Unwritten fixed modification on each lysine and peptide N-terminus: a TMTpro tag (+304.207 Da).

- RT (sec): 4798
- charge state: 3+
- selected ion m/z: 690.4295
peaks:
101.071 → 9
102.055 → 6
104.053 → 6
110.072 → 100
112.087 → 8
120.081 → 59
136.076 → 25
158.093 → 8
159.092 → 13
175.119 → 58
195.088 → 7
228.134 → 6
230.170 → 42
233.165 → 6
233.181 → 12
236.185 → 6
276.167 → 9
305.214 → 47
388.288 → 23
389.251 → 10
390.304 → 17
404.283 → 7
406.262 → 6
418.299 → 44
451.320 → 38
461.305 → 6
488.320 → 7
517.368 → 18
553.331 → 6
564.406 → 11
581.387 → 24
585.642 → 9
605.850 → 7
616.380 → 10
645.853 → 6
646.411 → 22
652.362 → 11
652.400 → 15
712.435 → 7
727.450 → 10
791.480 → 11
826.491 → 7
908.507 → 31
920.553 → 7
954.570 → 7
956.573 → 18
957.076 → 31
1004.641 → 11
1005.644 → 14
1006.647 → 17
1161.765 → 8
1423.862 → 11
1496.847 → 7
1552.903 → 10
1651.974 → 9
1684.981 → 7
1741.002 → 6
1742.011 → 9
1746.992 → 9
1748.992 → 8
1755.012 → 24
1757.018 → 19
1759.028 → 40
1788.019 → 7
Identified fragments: 175.119 [y1 +R], 276.167 [y2 +T], 389.251 [y3 +L], 488.320 [y4 +V], 616.380 [y5 +Q], 1161.765 [y7 +LK], 581.387 [y7(2+)], 1423.862 [y9 +FD], 712.435 [y9(2+)], 1552.903 [y10 +E], 1651.974 [y11 +V], 826.491 [y11(2+)], 418.299 [b1 +L], 517.368 [b2 +V], 646.411 [b3 +E], 908.507 [b5 +FD], 727.450 [b7(2+) +LK], 791.480 [b8(2+) +Q], 158.093 [y1-NH3], 390.304 [a1], 101.071 [imm(Q)], 102.055 [imm(E)], 112.087 [imm(R-NH3)], 120.081 [imm(F)], 305.214 [tag ion]
Best match: LVEFDLKQVLTR
How sure: confident, 99%
PTMs: only the fixed ones
Elemental formula: C83[13C]14H163N19[15N]4O25
Error: +6.0 ppm
Intensity explained: 43%
Cleavages seen: 9 of 11
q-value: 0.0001
Order not fixed by the main ion series: F4-D5, L6-K7

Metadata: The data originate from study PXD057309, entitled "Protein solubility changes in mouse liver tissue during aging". The analysed material came from Mus musculus. The study examines how protein solubility changes in mouse liver with age, profiling soluble and insoluble (insolubilome) protein fractions. Liver tissue fractions from mice of different ages were TMT 18-plex labelled, pooled and fractionated, so each run holds all conditions. Liver fractions run on short gels, in-gel trypsin digestion, TMT 18-plex labelling, pooled, basic pH reverse-phase offline fractionation, nano C18 acidic LC-MS/MS (90 min) in data-dependent HCD mode. Conditions of this sample: run type: fraction series; material: liver; fraction: 15. Proteolysis: trypsin. Acquisition: HCD on Orbitrap Exploris 480.